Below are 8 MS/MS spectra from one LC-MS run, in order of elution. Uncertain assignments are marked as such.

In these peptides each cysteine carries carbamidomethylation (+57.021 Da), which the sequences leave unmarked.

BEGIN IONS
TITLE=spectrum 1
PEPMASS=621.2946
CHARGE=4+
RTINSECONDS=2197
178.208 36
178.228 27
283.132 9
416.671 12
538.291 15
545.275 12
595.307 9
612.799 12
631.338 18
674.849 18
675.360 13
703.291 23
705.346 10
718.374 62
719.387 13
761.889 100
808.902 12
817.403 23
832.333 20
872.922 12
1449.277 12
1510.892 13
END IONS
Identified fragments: 705.346 [y(6)]; 538.291 [y(8)++]; 631.338 [y(10)++]; 718.374 [y(12)++]; 761.889 [y(13)++]; 703.291 [b(6)]; 832.333 [b(7)]; 416.671 [b(7)++]; 817.403 [y(14)-NH3++]
Peptide call: NDKSEEEQSSSSVK[+114.0429]KDETNVK
Conf.: toss-up
Alternatives: NDKSEEEQSSSSVKK[+114.0429]DETNVK [long shot]
Protein: Heterogeneous nuclear ribonucleoproteins C1/C2 (HNRNPC, P07910)
Position in protein: 230-250
Taxon: Homo sapiens
Observed mass: 2481.149 Da

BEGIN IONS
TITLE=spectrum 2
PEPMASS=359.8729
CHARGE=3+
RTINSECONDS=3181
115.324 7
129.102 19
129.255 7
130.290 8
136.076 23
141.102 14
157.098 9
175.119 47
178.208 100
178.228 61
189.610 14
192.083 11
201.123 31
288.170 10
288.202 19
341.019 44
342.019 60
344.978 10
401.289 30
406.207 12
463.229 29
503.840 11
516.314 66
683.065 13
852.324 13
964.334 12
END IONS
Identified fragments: 175.119 [y(1)]; 288.202 [y(2)]; 401.289 [y(3)]; 516.314 [y(4)]; 406.207 [b(2)]; 463.229 [b(3)]; 136.076 [Y immonium]
Peptide call: K[+114.0429]YGVDLIR
Conf.: very likely
Elemental formula: C48H80N14O14
Bond coverage: 6 of 7
Protein: WD repeat-containing protein 82 (WDR82, Q6UXN9)
Position in protein: 63-70
Taxon: Homo sapiens
Observed mass: 1076.597 Da

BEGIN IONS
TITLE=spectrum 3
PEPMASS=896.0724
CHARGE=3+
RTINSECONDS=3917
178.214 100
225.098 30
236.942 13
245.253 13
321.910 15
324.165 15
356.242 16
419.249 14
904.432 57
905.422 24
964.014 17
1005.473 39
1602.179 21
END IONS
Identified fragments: 904.432 [y(8)]; 1005.473 [y(9)]; 225.098 [b(2)]; 324.165 [b(3)]
Peptide call: SHVYSLEGQDCK[+114.0429]YTPMFGPEAR
Conf.: toss-up
Observed mass: 2685.195 Da

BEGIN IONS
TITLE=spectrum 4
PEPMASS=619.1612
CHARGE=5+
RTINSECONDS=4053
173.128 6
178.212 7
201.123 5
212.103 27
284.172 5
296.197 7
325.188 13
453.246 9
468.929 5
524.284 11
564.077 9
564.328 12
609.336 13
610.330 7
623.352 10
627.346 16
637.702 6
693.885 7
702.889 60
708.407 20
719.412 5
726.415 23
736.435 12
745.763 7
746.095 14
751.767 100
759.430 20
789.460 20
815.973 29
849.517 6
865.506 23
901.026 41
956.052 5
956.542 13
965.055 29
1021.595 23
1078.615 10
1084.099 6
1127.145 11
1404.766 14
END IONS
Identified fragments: 1404.766 [y(11)]; 702.889 [y(11)++]; 468.929 [y(11)+++]; 759.430 [y(12)++]; 815.973 [y(13)++]; 865.506 [y(14)++]; 901.026 [y(15)++]; 965.055 [y(16)++]; 1021.595 [y(17)++]; 1078.615 [y(18)++]; 719.412 [y(18)+++]; 1127.145 [y(19)++]; 751.767 [y(19)+++]; 789.460 [y(20)+++]; 201.123 [b(2)]; 627.346 [b(7)]; 726.415 [b(8)]; 524.284 [y(9)-H2O++]; 693.885 [y(11)-H2O++]; 956.052 [y(16)-H2O++]; 956.542 [y(16)-NH3++]; 296.197 [b(3)-H2O]; 609.336 [b(7)-H2O]; 708.407 [b(8)-H2O]; 173.128 [a(2)]; 212.103 [PN internal]; 325.188 [LPN internal]; 453.246 [PNIQ internal]; 623.352 [PNIQAV internal]
Peptide call: VTIAQGGVLPNIQAVLLPK[+114.0429]KTESHHKAK
Conf.: long shot
Alternatives: VTIAQGGVLPNIQAVLLPKKTESHHK[+114.0429]AK [long shot]; VTIAQGGVLPNIQAVLLPKK[+114.0429]TESHHKAK [long shot]; VTIAQGGVLPNIQAVLLPKKTESHHKAK[+114.0429] [long shot]
Observed mass: 3090.770 Da

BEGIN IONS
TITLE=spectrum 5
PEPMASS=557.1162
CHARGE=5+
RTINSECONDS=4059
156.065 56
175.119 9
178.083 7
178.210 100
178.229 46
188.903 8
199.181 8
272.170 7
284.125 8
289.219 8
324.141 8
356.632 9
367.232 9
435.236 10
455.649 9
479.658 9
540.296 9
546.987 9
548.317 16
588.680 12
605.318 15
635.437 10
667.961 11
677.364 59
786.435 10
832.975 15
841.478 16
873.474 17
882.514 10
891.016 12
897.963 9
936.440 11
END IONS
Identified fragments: 175.119 [y(1)]; 272.170 [y(2)]; 435.236 [y(3)]; 548.317 [y(4)]; 677.364 [y(5)]; 873.474 [y(7)]; 841.478 [b(13)++]; 891.016 [b(14)++]; 832.975 [b(13)-NH3++]; 882.514 [b(14)-NH3++]
Peptide call: QHVQILK[+114.0429]QRPLPEVQPVEIYPR
Conf.: very likely
Elemental formula: C126H205N37O34
Bond coverage: 8 of 21
Observed mass: 2780.545 Da

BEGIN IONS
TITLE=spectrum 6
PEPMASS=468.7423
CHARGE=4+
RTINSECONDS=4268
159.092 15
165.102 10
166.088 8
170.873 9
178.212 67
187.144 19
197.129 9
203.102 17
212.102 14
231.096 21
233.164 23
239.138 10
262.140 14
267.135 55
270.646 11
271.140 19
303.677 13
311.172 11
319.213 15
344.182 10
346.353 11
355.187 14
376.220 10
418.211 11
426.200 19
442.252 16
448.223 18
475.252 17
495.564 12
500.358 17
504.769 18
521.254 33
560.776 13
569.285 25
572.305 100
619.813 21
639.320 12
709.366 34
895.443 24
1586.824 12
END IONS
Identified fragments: 262.140 [y(2)]; 475.252 [y(4)]; 572.305 [y(5)]; 709.366 [y(6)]; 355.187 [y(6)++]; 895.443 [y(7)]; 448.223 [y(7)++]; 504.769 [y(8)++]; 569.285 [y(9)++]; 619.813 [y(10)++]; 521.254 [b(3)]; 344.182 [y(3)-NH3]; 560.776 [y(9)-NH3++]; 203.102 [TE-CO internal]; 212.102 [PN internal]; 231.096 [TE internal]; 311.172 [PNV internal]; 426.200 [PNVD internal]; 159.092 [W immonium]
Peptide call: MK[+114.0429]FITEIWHPNVDK
Conf.: near certain
Elemental formula: C86H130N22O23S
Bond coverage: 9 of 13
Protein: Ubiquitin-conjugating enzyme E2 G1 (UBE2G1, P62253)
Position in protein: 72-85
Taxon: Homo sapiens
Observed mass: 1870.940 Da

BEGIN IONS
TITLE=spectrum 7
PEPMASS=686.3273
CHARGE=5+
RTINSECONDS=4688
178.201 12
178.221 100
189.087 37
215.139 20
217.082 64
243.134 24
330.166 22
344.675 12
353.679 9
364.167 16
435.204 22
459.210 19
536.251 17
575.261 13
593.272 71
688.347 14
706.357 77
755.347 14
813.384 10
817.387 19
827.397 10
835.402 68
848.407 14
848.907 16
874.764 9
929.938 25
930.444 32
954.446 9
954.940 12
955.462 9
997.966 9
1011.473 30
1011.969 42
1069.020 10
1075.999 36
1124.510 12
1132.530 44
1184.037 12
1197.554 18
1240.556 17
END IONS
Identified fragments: 364.167 [y(3)]; 435.204 [y(4)]; 536.251 [y(5)]; 593.272 [y(6)]; 706.357 [y(7)]; 353.679 [y(7)++]; 835.402 [y(8)]; 217.082 [b(2)]; 330.166 [b(3)]; 459.210 [b(4)]; 1240.556 [b(21)++]; 827.397 [b(21)+++]; 575.261 [y(6)-H2O]; 688.347 [y(7)-H2O]; 344.675 [y(7)-H2O++]; 817.387 [y(8)-H2O]; 189.087 [a(2)]; 215.139 [EI-CO internal]; 243.134 [EI internal]
Peptide call: SEIEYYAMLAK[+114.0429]TGVHHYSGNNIELGTACGK
Conf.: very likely
Elemental formula: C148H227N41O49S2
Bond coverage: 10 of 29
Protein: Large ribosomal subunit protein eL30 (RPL30, P62888)
Position in protein: 58-87
Taxon: Homo sapiens
Observed mass: 3426.600 Da

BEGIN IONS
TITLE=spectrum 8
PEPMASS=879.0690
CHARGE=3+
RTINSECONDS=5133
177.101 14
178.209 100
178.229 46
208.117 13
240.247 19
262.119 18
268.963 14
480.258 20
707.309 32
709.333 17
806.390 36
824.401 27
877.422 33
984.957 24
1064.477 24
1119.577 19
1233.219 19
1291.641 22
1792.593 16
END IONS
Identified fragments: 707.309 [y(6)]; 806.390 [y(7)]; 877.422 [y(8)]; 1119.577 [y(9)]; 1291.641 [y(11)]; 1064.477 [y(18)++]; 262.119 [b(3)]; 177.101 [a(2)]
Peptide call: GFGFVCFSSPEEATK[+114.0429]AVTEMNGR
Conf.: very likely
Elemental formula: C113H171N31O38S2
Bond coverage: 7 of 22
Observed mass: 2634.185 Da

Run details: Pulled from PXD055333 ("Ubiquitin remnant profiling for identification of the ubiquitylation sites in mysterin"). Organism(s): Homo sapiens. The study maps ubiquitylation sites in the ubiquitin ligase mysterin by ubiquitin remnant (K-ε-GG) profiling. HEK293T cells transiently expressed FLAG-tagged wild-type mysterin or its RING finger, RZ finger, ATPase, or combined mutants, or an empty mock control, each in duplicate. Proteolysis was carried out with trypsin. Spectra were recorded on Orbitrap Fusion Lumos using HCD fragmentation.